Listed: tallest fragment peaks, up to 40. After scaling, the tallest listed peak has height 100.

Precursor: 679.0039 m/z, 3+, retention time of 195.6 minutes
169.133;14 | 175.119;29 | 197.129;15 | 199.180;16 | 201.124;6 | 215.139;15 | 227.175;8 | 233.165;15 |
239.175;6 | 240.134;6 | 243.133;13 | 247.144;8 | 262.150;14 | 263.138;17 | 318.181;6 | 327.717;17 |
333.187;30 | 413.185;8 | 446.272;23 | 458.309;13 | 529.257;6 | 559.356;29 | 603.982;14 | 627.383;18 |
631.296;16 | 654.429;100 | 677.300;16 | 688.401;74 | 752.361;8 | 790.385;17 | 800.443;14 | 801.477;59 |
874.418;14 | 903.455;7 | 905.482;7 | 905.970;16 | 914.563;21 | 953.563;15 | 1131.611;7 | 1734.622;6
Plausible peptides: {"[Carbamyl]-AMKGAGTDEGC[Carbamidomethyl]LIEILASR": "confident, 99%"}
PTMs: carbamylation on the N-terminus and carbamidomethylation on C11
Molecular formula: C83H143N25O30S2
Calculated monoisotopic mass: 2033.9874 Da
Precursor mass error: +1.2 ppm
Explained intensity: 38%
Bonds covered: 9 of 18
Source protein: Annexin A4 (ANXA4, P09525)
Location: 98-116
Measured neutral mass: 2033.990 Da
Order not fixed by the main ion series: A1-E9, G10-C11
Ions assigned:
y1: 175.119
y2: 262.150
y3: 333.187
y4: 446.272
y5: 559.356
y6: 688.401
y7: 801.477
y8: 914.563
y10: 1131.611

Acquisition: Taxon: Homo sapiens. The sample: strain: LoVo. The peptides result from digestion with trypsin. For these spectra the fragmentation method was HCD.